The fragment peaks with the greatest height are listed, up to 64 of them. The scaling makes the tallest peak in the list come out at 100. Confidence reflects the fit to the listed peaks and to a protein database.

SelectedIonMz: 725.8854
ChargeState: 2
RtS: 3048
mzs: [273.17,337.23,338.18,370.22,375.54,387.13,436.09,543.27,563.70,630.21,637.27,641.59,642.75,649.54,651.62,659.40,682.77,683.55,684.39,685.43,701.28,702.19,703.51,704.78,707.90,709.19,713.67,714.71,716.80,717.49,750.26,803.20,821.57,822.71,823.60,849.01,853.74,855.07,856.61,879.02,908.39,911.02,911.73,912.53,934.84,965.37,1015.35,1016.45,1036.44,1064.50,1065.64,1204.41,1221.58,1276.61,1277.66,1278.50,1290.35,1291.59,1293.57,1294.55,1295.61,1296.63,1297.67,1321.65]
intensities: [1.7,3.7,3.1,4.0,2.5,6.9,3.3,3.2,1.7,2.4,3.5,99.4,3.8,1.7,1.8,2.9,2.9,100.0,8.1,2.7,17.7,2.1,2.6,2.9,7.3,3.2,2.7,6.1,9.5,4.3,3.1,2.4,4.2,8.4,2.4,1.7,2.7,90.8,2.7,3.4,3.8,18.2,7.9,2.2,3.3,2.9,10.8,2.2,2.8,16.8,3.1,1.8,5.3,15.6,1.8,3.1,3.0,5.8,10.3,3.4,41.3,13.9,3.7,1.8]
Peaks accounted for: y3 at 387.13 | y5 at 543.27 | y6 at 630.21 | y7 at 701.28 | y10 at 1015.35 | b1 at 436.09 | b3 at 637.27 | b4 at 750.26 | b6 at 908.39 | b7 at 965.37 | b8 at 1064.50 | b10 at 1276.61 | p-H2O 2+ at 716.80 | y7 M+1 at 702.19 | y10 M+1 at 1016.45 | b8 M+1 at 1065.64 | b10 M+1 at 1277.66
Match: (tmtpro)-MSNLASGVPDR
Posterior probability: 99%
Modified residues: a TMTpro tag on the N-terminus; Chemical formula: C54[13C]7H104N16[15N]2O20S; Mass error: -0.6 ppm; Explained intensity: 17%; Cleavages seen: 8 of 10; Order not shown by the fragments: S2-N3, P9-D10

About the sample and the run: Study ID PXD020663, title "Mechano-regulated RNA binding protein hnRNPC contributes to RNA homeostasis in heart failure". Biological source: Homo sapiens. The study asks how extracellular matrix remodelling in heart failure changes the RNA-binding protein hnRNPC, its localisation to the sarcomeric Z-disk, and alternative splicing. The proteomics part uses hnRNPC immunoprecipitation and TMT-labelled quantitative proteomics. The enzyme used for digestion was trypsin. Mass spectrometer: Orbitrap Fusion Lumos. Fragmentation method: CID. MS2 resolution: low (0.5 m/z tolerance).